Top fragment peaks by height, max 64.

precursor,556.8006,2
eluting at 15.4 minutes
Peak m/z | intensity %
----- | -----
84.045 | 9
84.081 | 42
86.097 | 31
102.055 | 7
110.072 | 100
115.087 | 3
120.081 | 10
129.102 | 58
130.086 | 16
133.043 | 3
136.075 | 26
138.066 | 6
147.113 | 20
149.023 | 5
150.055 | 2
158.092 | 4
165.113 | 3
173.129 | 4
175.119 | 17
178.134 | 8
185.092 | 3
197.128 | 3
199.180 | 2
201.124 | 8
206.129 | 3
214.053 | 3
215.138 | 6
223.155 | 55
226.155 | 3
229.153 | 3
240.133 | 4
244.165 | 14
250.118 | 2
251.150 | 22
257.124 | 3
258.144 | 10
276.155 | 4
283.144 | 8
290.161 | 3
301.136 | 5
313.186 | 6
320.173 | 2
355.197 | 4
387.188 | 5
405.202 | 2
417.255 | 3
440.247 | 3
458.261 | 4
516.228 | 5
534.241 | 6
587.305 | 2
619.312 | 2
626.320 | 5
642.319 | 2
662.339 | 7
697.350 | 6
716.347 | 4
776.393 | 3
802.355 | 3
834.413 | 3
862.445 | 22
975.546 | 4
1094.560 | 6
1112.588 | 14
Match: HISLKEEEK
ID confidence: almost certain, 99%
Modified residues: none | Theoretical neutral mass: 1111.5873 Da | Explained intensity: 69% | Backbone bonds with an ion: 7 of 8 | Neutral mass: 1111.587 Da | Residues the ladder does not order: S3-L4
Peak annotations: 84.045 is imm. E-H2O, 84.081 is imm. K-NH3, 86.097 is imm. L/I, 102.055 is imm. E, 110.072 is imm. H, 129.102 is y1-H2O, 130.086 is y1-NH3, 147.113 is y1, 173.129 is int(IS-CO), 201.124 is int(IS), 223.155 is a2, 251.150 is b2, 258.144 is y2-H2O, 276.155 is y2, 320.173 is b3-H2O, 387.188 is y3-H2O, 405.202 is y3, 458.261 is int(SLKE), 516.228 is y4-H2O, 534.241 is y4, 662.339 is y5, 862.445 is y7, 975.546 is y8, 1112.588 is precursor

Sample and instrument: Sampled organism(s): Schistosoma mansoni. Sample details: material: male head; time: adult, 45 days after mouse infection; sex: male. Digestion enzyme: trypsin.